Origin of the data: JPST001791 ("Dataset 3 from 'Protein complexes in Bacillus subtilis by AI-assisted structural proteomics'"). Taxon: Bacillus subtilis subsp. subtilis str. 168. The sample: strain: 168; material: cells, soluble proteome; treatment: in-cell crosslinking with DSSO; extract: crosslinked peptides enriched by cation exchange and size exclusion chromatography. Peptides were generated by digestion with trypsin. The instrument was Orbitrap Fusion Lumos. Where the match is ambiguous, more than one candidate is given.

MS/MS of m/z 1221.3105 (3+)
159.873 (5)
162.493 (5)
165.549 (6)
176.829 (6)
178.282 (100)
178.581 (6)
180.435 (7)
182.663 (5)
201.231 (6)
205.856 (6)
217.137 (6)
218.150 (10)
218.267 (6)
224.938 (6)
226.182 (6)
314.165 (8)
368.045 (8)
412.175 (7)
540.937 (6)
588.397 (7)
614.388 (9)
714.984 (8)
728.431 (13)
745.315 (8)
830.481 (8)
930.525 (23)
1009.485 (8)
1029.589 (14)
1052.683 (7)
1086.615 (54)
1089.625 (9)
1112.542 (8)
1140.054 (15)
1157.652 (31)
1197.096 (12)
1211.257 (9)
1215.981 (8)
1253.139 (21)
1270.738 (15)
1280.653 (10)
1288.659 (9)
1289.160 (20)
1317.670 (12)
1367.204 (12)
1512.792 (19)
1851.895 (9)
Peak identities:
m/z 218.150: y2 +AK
m/z 614.388: y6
m/z 728.431: y7 +N
m/z 930.525: y9 +TT
m/z 1029.589: y10 +V
m/z 1086.615: y11 +G
m/z 1157.652: y12 +A
m/z 1270.738: y13 +L
m/z 1512.792: y29++
m/z 1140.054: b20++
m/z 1253.139: b22++ +IL
m/z 1288.659: b23++ +A
m/z 217.137: a2
m/z 1289.160: b23++ isotope
Peptide call: MLFFVDTANIDEIREANELGILAGVTTNPSLVAK
ID confidence: 0.90
Modified residues: none
Molecular formula: C163H265N41O52S
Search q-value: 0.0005
Protein: Transaldolase (tal, P19669)
Location: 1-34
Protein's organism: Bacillus subtilis
Order not fixed by the main ion series: M1-V5, D6-G20, P29-V32, A33-K34